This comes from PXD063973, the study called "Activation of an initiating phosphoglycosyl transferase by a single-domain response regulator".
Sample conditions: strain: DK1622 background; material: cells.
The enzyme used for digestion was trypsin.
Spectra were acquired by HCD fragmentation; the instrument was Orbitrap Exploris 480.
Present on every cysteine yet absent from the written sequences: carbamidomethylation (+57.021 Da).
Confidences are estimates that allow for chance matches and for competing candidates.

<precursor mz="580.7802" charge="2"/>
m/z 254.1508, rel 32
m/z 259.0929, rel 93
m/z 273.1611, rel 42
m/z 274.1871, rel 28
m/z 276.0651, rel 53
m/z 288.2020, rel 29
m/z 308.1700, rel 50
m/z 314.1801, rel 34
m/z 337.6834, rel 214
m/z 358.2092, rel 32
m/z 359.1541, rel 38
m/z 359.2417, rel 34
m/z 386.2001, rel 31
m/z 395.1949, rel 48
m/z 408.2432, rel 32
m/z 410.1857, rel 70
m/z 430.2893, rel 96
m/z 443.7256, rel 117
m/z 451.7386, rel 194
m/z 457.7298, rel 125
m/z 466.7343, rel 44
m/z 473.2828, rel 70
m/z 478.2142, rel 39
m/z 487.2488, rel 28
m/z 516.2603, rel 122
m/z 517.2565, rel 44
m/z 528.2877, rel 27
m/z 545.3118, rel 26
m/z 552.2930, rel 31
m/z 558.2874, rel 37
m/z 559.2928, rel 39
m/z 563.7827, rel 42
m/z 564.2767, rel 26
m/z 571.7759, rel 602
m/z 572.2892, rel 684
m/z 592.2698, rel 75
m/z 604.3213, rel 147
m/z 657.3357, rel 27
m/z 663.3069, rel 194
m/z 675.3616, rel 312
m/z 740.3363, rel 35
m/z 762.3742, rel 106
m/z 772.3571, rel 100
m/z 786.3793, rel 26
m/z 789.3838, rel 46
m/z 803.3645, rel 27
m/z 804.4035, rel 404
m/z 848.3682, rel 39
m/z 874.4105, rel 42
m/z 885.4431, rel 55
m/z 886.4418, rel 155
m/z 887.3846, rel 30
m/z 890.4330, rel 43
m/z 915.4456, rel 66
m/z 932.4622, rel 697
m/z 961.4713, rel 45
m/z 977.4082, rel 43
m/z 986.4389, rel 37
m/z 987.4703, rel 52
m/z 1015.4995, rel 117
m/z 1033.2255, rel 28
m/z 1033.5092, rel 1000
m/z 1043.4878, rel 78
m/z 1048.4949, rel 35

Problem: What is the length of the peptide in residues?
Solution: The peptide is 9 residues long.

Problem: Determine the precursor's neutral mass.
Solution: Result 1159.546 Da; calc: (m/z − 1.00728) × 2.

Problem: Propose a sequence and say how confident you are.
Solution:
  EEIDEDRVR | 0.99

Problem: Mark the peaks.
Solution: {"571.7759": "prec-H2O++", "337.6834": "y5++", "451.7386": "y7++", "516.2603": "y8++", "772.3571": "y6-NH3", "430.2893": "y3", "259.0929": "b2", "885.4431": "y7-NH3", "395.1949": "y6++", "789.3838": "y6", "273.1611": "y4++", "986.4389": "b8", "887.3846": "b7", "274.1871": "y2", "528.2877": "y4-NH3", "657.3357": "y5-NH3", "545.3118": "y4"}

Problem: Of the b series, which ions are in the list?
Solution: b2, b7 and b8.

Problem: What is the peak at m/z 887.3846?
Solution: The peak at m/z 887.3846 is assigned to b7, which represents the first 7 residues (EEIDEDR), charge 1+.

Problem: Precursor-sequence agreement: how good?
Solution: Theoretical m/z = 580.7807, thus error = -0.9 ppm.